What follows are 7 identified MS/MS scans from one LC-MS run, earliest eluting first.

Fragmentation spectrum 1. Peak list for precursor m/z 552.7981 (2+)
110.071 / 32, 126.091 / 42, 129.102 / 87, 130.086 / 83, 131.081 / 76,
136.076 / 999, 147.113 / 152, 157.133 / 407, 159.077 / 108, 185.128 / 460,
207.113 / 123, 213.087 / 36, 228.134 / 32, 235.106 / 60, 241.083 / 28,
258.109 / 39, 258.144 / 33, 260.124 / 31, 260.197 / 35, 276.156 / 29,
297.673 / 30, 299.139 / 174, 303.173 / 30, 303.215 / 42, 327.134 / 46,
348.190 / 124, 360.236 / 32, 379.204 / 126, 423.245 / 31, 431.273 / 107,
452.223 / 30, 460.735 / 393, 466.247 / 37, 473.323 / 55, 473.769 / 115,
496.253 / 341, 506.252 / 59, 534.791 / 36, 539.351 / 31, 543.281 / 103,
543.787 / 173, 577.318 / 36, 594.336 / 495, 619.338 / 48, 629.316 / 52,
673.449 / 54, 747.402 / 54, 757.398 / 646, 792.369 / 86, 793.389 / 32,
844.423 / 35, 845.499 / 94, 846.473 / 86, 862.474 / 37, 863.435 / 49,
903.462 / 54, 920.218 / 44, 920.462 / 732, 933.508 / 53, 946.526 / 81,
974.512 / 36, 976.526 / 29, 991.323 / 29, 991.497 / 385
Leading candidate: LAYYYQRK (firm, 99%)
Mods: none
Formula: C53H77N13O13
Monoisotopic mass: 1103.5764 Da
Precursor error: +4.8 ppm
Protein: Signal recognition particle subunit SRP54 (SRP54, P61011)
Neutral mass: 1103.582 Da
Fragment ions: [(129.102, "y1-H2O"), (130.086, "y1-NH3"), (136.076, "imm. Y"), (147.113, "y1"), (157.133, "a2"), (185.128, "b2"), (207.113, "internal AY-CO"), (235.106, "internal AY"), (297.673, "y4(2+)"), (299.139, "internal YY-CO"), (303.215, "y2"), (327.134, "internal YY"), (348.190, "b3"), (379.204, "y5(2+)"), (431.273, "y3"), (452.223, "y6-NH3(2+)"), (460.735, "y6(2+)"), (496.253, "y7(2+)"), (543.787, "parent-H2O(2+)"), (594.336, "y4"), (757.398, "y5"), (920.462, "y6"), (991.497, "y7")]

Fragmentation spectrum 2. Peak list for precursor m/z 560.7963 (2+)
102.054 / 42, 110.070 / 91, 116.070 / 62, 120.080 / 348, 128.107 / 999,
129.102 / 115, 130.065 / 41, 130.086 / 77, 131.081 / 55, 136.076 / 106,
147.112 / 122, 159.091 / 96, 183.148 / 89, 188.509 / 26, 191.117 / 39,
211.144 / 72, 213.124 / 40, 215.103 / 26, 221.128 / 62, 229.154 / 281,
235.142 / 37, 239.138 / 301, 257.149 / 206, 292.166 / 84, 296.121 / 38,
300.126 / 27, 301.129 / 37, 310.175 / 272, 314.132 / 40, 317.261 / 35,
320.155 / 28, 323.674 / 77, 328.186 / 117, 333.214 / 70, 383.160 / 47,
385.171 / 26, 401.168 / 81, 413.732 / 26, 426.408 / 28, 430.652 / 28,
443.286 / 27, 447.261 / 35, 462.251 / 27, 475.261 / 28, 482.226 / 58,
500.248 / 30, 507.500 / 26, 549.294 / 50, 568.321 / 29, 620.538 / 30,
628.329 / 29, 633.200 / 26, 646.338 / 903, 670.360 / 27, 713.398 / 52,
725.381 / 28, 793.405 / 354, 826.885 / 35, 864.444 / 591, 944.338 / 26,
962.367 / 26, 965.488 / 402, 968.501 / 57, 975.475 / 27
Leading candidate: (+42.01)-LTAFPSESVK (firm, 99%)
Mods: acetylation on the N-terminus
Formula: C51H81N11O17
Monoisotopic mass: 1119.5812 Da
Precursor error: -2.8 ppm
Protein: Vascular cell adhesion protein 1 (VCAM1, P19320)
Neutral mass: 1119.578 Da
Fragment ions: [(102.054, "imm. E"), (120.080, "imm. F"), (128.107, "a1"), (129.102, "y1-H2O"), (130.086, "y1-NH3"), (147.112, "y1"), (229.154, "a2"), (239.138, "b2-H2O"), (257.149, "b2"), (296.121, "internal PSE-H2O"), (310.175, "b3-H2O"), (314.132, "internal PSE"), (323.674, "y6(2+)"), (328.186, "b3"), (333.214, "y3"), (401.168, "internal PSES"), (447.261, "a4"), (462.251, "y4"), (475.261, "b4"), (549.294, "y5"), (628.329, "y6-H2O"), (646.338, "y6"), (793.405, "y7"), (864.444, "y8"), (965.488, "y9")]

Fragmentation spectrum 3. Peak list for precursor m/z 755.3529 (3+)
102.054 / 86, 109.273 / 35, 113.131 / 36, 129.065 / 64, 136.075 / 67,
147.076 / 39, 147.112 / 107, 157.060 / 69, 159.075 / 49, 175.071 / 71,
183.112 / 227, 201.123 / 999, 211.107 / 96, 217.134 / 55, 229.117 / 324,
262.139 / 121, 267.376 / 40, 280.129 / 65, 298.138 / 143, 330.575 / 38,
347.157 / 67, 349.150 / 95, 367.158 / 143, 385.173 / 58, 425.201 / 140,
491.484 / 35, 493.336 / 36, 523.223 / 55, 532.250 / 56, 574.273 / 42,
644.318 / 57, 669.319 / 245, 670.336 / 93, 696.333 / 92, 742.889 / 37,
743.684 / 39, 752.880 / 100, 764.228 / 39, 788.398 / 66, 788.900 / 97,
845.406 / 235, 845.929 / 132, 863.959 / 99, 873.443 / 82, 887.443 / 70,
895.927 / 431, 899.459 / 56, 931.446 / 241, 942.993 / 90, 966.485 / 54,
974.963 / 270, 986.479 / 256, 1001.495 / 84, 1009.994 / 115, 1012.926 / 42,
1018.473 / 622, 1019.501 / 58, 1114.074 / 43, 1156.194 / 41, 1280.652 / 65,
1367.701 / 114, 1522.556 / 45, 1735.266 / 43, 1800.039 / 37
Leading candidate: EVSSATNALRSM(+15.99)QGFPFYDK (firm, 99%)
Mods: oxidation on M12
Formula: C99H150N26O33S
Monoisotopic mass: 2263.0579 Da
Precursor error: -9.3 ppm
Protein: U1 small nuclear ribonucleoprotein A (SNRPA, P09012)
Neutral mass: 2263.037 Da
Fragment ions: [(102.054, "a1"), (136.075, "imm. Y"), (147.076, "internal SS-CO"), (147.112, "y1"), (157.060, "internal SS-H2O"), (159.075, "internal SA"), (175.071, "internal SS"), (201.123, "a2"), (211.107, "b2-H2O"), (229.117, "b2"), (262.139, "y2"), (298.138, "b3-H2O"), (347.157, "internal SSAT"), (385.173, "b4-H2O"), (425.201, "y3"), (669.319, "y5"), (696.333, "b13(2+)"), (845.406, "y14(2+)"), (873.443, "b9"), (895.927, "y15(2+)"), (931.446, "y16(2+)"), (974.963, "y17(2+)"), (986.479, "y18-CH4SO(2+)"), (1018.473, "y18(2+)")]

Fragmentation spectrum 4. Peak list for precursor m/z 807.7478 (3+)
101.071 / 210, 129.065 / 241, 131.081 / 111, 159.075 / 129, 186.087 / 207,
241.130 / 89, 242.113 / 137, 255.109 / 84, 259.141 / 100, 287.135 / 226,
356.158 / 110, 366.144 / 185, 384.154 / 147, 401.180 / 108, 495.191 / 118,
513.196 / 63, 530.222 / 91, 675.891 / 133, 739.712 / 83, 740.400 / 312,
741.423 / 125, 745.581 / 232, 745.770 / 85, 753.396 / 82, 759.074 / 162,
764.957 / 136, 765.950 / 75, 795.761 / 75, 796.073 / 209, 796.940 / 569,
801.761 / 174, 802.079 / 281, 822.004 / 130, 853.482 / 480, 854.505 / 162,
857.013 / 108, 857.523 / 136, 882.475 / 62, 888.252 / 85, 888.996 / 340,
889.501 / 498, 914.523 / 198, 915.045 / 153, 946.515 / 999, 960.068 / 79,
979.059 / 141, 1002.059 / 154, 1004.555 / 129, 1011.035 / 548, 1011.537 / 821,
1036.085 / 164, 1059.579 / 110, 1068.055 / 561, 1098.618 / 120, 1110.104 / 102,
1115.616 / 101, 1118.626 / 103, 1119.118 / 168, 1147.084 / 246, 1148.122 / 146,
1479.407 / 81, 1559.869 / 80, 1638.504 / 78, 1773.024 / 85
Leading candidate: GAGTNEDALIEILTTRTSRQM(+15.99)K (good, 90%)
Mods: oxidation on M21
Formula: C99H173N31O37S
Monoisotopic mass: 2420.2329 Da
Precursor error: -4.7 ppm
Protein: Annexin A3 (ANXA3, P12429)
Neutral mass: 2420.222 Da
Fragment ions: [(101.071, "a2"), (129.065, "b2"), (131.081, "internal GT-CO"), (159.075, "internal GT"), (186.087, "b3"), (259.141, "a4"), (287.135, "b4"), (384.154, "b5-NH3"), (401.180, "b5"), (513.196, "b6-NH3"), (530.222, "b6"), (740.400, "y12(2+)"), (796.940, "y13(2+)"), (802.079, "parent-NH3(3+)"), (853.482, "y14(2+)"), (888.996, "y15(2+)"), (889.501, "y15(2+) 13C"), (946.515, "y16(2+)"), (1011.035, "y17(2+)"), (1011.537, "y17(2+) 13C"), (1068.055, "y18(2+)"), (1147.084, "y20(2+)")]

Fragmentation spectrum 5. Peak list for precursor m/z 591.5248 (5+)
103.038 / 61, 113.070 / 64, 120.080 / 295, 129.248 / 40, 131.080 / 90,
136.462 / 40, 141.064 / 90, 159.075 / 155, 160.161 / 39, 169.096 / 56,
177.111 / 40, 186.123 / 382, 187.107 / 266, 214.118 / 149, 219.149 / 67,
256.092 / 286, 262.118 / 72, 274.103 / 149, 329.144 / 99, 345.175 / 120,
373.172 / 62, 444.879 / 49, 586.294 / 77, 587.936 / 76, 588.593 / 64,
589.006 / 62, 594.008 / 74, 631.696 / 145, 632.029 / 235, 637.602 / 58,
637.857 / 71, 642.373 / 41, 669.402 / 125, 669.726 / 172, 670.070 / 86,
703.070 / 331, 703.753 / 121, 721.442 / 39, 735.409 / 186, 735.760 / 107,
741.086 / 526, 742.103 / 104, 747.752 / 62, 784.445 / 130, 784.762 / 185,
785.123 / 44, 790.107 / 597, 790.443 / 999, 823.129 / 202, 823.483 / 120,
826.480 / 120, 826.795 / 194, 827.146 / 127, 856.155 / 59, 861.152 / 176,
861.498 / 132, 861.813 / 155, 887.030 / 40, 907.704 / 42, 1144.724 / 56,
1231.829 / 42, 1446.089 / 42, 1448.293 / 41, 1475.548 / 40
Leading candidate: GTDVNVFNTILTTRSYPQLRRVFQK (good, 90%)
Mods: none
Formula: C132H213N39O38
Monoisotopic mass: 2952.5934 Da
Precursor error: -1.9 ppm
Protein: Annexin A1 (ANXA1, P04083)
Neutral mass: 2952.588 Da
Fragment ions: [(120.080, "imm. F"), (131.080, "a2"), (141.064, "b2-H2O"), (159.075, "b2"), (256.092, "b3-H2O"), (274.103, "b3"), (329.144, "internal DVN"), (345.175, "a4"), (373.172, "b4"), (586.294, "b6"), (594.008, "y14(3+)"), (631.696, "y15(3+)"), (632.029, "y15(3+) 13C"), (669.402, "y16(3+)"), (703.070, "y17(3+)"), (741.086, "y18(3+)"), (790.107, "y19(3+)"), (790.443, "y19(3+) 13C"), (823.129, "y20(3+)"), (861.152, "y21(3+)")]

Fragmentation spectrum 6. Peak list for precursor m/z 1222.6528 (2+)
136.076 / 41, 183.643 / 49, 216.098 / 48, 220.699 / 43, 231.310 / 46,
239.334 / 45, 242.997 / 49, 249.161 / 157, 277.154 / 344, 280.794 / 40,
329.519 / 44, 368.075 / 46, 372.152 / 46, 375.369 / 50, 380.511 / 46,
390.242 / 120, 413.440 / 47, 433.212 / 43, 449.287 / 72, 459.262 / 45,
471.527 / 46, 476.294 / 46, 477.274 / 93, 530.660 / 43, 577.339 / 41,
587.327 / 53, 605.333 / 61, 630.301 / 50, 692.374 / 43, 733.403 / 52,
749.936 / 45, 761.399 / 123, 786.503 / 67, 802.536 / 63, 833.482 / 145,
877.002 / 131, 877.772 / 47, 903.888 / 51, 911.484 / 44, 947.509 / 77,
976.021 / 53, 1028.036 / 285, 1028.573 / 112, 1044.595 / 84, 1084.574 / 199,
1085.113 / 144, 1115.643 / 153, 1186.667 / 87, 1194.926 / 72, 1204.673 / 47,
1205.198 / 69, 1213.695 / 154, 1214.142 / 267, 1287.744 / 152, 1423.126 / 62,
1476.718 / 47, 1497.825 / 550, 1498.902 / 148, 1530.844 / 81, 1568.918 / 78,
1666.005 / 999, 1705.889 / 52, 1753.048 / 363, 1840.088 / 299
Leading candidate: YLLSQSSPAPLTAAEEELRQIK (good, 90%)
Mods: none
Formula: C108H178N28O36
Monoisotopic mass: 2443.2959 Da
Precursor error: -2.0 ppm
Protein: Twinfilin-1 (TWF1, Q12792)
Neutral mass: 2443.291 Da
Fragment ions: [(136.076, "imm. Y"), (249.161, "a2"), (277.154, "b2"), (390.242, "b3"), (459.262, "b4-H2O"), (477.274, "b4"), (577.339, "a5"), (587.327, "b5-H2O"), (605.333, "b5"), (692.374, "b6"), (911.484, "y17-H2O(2+)"), (976.021, "y18-NH3(2+)"), (1028.036, "y19(2+)"), (1084.574, "y20(2+)"), (1214.142, "parent-NH3(2+)"), (1497.825, "y13")]

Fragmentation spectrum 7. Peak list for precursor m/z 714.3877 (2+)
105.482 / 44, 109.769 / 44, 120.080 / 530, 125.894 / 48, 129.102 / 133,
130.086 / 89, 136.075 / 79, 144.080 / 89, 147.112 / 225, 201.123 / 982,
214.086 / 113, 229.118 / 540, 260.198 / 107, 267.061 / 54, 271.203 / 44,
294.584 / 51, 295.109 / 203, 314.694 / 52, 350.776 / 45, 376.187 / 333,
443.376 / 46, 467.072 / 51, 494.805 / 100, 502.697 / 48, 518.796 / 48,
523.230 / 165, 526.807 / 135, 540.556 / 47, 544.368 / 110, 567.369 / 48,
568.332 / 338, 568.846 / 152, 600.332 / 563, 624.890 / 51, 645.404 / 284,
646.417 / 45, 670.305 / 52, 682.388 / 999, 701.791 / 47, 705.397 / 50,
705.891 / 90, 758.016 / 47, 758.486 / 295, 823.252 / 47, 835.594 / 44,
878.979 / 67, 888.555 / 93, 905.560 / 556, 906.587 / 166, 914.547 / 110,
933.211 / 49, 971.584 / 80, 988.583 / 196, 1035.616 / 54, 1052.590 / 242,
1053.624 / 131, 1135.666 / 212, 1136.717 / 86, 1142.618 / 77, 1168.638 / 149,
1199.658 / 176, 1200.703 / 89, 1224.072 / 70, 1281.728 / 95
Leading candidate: DIFM(+15.99)FITRQLK (firm, 99%)
Mods: oxidation on M4
Formula: C66H106N16O17S
Monoisotopic mass: 1426.7643 Da
Precursor error: -2.4 ppm
Protein: Sister chromatid cohesion protein PDS5 homolog B (PDS5B, Q9NTI5)
Neutral mass: 1426.761 Da
Fragment ions: [(120.080, "imm. F"), (129.102, "y1-H2O"), (130.086, "y1-NH3"), (147.112, "y1"), (201.123, "a2"), (229.118, "b2"), (260.198, "y2"), (295.109, "internal FM(+15.99)"), (314.694, "y5-NH3(2+)"), (376.187, "b3"), (526.807, "y8(2+)"), (568.332, "y9-CH4SO(2+)"), (600.332, "y9(2+)"), (645.404, "y5"), (682.388, "parent-CH4SO(2+)"), (758.486, "y6"), (905.560, "y7"), (1052.590, "y8"), (1135.666, "y9-CH4SO"), (1199.658, "y9")]

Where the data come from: organism=Homo sapiens. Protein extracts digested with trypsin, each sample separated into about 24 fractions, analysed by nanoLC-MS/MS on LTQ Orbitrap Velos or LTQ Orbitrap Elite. Enzyme: trypsin. Ion dissociation was performed by HCD.